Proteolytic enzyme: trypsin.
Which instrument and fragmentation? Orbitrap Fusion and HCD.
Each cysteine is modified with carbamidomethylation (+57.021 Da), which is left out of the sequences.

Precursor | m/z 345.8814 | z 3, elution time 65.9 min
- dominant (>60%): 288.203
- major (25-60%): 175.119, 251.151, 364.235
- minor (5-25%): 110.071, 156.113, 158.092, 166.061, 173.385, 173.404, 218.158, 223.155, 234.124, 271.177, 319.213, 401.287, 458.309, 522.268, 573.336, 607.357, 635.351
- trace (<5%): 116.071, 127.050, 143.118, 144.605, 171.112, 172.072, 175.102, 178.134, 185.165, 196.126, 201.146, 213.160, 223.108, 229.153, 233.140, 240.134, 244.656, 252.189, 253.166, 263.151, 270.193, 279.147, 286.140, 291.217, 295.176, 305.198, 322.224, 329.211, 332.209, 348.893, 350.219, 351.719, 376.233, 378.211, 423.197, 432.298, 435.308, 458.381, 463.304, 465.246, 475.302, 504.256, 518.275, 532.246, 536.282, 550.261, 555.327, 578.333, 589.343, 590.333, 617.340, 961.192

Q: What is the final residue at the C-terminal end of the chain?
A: Arginine [R].

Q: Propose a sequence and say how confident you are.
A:
* LHIVDGLLR (very high, 99%)

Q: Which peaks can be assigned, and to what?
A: 288.203 y_2, 251.151 b_2, 364.235 b_3, 175.119 y_1, 458.309 y_4, 271.177 y_2-NH3, 573.336 y_5, 401.287 y_3, 635.351 b_6, 223.155 a_2, 110.071 Imm-H, 607.357 a_6, 158.092 y_1-NH3, 143.118 internal-GL-CO, 463.304 b_4, 617.340 b_6-H2O, 555.327 y_5-H2O, 144.605 y_2^2, 435.308 a_4, 185.165 internal-IV-CO, 350.219 internal-HIV, 270.193 y_2-H2O, 171.112 internal-GL, 578.333 b_5, 465.246 internal-HIVD, 286.140 internal-DGL, 201.146 y_3^2, 233.140 b_2-H2O, 213.160 internal-IV

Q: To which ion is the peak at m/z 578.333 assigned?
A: The peak at m/z 578.333 comes from b_5, that is, the first 5 residues (LHIVD), charge 1+.

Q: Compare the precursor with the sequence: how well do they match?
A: Referenced to the computed m/z of 345.8818, the error is -1.2 ppm.

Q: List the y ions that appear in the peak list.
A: y1, y2, y3, y4 and y5.